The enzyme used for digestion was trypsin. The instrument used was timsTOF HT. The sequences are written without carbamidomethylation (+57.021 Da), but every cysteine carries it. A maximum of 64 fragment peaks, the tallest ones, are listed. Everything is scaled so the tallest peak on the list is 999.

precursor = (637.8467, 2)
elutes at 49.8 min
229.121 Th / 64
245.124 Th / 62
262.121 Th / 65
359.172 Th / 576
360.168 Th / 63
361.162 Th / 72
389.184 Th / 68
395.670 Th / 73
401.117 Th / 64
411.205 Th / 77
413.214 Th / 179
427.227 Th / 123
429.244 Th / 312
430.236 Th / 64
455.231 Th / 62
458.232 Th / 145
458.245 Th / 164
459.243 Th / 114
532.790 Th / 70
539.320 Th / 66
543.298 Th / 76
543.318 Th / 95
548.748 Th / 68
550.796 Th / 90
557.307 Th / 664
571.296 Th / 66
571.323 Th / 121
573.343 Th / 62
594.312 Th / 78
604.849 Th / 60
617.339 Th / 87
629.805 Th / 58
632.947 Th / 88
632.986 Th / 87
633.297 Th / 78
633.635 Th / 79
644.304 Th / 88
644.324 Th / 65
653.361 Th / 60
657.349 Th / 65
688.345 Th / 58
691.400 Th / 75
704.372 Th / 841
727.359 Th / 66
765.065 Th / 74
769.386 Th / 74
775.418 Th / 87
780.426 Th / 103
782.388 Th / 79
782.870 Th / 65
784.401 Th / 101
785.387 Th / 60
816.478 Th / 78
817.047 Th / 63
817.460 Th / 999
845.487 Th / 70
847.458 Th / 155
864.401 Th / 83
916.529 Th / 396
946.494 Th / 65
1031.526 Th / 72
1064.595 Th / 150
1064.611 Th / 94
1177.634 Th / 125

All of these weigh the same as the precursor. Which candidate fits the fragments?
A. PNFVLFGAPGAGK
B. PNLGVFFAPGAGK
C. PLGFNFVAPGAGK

PNFVLFGAPGAGK, choice A. Compare the matched b and y ions: 10 for A, 3 for B and 4 for C.

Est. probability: 0.99
Fragment matches:
429.244 y5
557.307 y7
704.372 y8
817.460 y9
916.529 y10
1177.634 y12
359.172 b3
458.245 b4
571.323 b5
775.418 b7
262.121 internal-NF